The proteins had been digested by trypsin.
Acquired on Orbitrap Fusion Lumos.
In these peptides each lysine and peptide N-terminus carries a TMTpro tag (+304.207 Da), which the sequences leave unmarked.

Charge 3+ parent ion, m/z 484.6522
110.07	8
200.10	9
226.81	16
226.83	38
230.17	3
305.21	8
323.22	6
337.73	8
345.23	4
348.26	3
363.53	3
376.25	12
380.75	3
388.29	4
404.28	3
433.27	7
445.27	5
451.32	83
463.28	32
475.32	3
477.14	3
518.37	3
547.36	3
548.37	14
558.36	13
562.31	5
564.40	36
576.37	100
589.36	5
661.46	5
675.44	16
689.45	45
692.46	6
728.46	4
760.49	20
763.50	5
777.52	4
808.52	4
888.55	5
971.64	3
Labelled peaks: 451.32 -> y1+ +K, 564.40 -> y2+ +L, 692.46 -> y3+ +Q, 763.50 -> y4+ +A, 376.25 -> b1+ +A, 463.28 -> b2+ +S, 576.37 -> b3+ +L, 689.45 -> b4+ +L, 760.49 -> b5+ +A, 888.55 -> b6+ +Q, 675.44 -> y3-NH3+, 445.27 -> b2-H2O+, 558.36 -> b3-H2O+, 348.26 -> a1+, 548.37 -> a3+, 661.46 -> a4+, 200.10 -> internal AQ, 305.21 -> intact tag
Shortlist:
* ASLLAQLK (confidence 0.99)
Mods: only the fixed ones
Chemical formula: C54[13C]14H120N12[15N]4O17
Monoisotopic mass: 1450.9368 Da
Backbone bonds with an ion: 7 of 7
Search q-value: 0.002
Precursor neutral mass: 1450.935 Da